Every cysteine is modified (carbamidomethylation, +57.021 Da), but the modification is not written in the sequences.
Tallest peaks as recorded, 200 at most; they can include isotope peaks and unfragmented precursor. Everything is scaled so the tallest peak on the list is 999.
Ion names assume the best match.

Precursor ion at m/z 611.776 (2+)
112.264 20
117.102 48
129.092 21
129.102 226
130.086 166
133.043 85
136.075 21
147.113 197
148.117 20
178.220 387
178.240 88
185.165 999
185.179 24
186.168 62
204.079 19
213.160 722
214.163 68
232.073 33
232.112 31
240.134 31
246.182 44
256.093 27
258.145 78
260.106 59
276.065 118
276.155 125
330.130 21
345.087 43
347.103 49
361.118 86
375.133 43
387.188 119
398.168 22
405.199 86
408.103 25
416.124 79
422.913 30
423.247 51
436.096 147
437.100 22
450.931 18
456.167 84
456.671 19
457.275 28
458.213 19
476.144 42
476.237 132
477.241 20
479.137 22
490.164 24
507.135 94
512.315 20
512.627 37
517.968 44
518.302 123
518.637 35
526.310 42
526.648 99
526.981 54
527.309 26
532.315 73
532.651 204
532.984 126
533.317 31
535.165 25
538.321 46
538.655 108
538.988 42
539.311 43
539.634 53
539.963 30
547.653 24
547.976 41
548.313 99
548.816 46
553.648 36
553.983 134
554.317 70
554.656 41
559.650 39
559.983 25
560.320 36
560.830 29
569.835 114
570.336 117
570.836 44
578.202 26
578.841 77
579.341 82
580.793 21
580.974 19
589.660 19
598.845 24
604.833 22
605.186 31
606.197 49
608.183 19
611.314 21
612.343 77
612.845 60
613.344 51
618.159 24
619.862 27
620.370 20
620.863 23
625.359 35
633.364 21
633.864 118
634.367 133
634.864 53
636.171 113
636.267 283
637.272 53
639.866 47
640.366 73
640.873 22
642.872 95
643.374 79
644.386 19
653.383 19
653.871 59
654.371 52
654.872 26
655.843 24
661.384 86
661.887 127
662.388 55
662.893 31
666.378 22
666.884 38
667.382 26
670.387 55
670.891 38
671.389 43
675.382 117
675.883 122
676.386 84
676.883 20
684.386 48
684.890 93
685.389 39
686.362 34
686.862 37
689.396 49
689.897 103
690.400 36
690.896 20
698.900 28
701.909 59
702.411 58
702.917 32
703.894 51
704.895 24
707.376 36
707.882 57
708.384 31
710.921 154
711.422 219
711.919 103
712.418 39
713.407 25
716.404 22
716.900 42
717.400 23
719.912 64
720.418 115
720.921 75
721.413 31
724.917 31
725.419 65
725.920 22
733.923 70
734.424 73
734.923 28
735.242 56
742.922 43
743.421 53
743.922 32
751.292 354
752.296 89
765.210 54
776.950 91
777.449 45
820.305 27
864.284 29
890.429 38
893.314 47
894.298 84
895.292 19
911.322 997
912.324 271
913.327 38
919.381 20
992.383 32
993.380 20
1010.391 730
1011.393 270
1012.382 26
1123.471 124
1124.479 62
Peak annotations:
  129.102 y1-H2O
  130.086 y1-NH3
  133.043 imm. C(cam)
  147.113 y1
  148.117 y1 iso1
  185.165 a2
  186.168 a2 iso1
  204.079 internal CA-CO
  213.160 b2
  214.163 b2 iso1
  232.073 internal CA
  232.112 internal VC-CO
  258.145 y2-H2O
  260.106 internal VC
  276.065 internal CD
  276.155 y2
  330.130 internal AEE
  347.103 internal DCA
  361.118 internal CAE
  375.133 internal VCD
  387.188 y3-H2O
  405.199 y3
  436.096 internal CDC
  437.100 internal CDC iso1
  456.167 y7++
  456.671 y7++ iso1
  476.144 internal DCAE
  476.237 y4
  477.241 y4 iso1
  507.135 internal CDCA
  535.165 internal VCDC
  636.267 y5
  637.272 y5 iso1
  751.292 y6
  752.296 y6 iso1
  893.314 y7-H2O
  894.298 y7-NH3
  911.322 y7
  912.324 y7 iso1
  913.327 y7 iso2
  992.383 y8-H2O
  993.380 y8-H2O iso1
  1010.391 y8
  1011.393 y8 iso1
  1123.471 y9
  1124.479 y9 iso1
Shortlist: {"VLVCDCAEEK": "high, 99%"}
PTMs: only the fixed ones
Molecular formula: C49H83N13O19S2
Monoisotopic mass: 1221.5370 Da
Bond coverage: 9 of 9
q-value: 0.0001
Order taken from the database: none

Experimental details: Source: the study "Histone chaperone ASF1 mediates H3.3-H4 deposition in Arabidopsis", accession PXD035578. Derived from Arabidopsis thaliana. Sample details: strain: Col-0; method: IP-MS, 140 min gradient, Orbitrap. Proteolysis was carried out with trypsin. Ion dissociation was performed by HCD.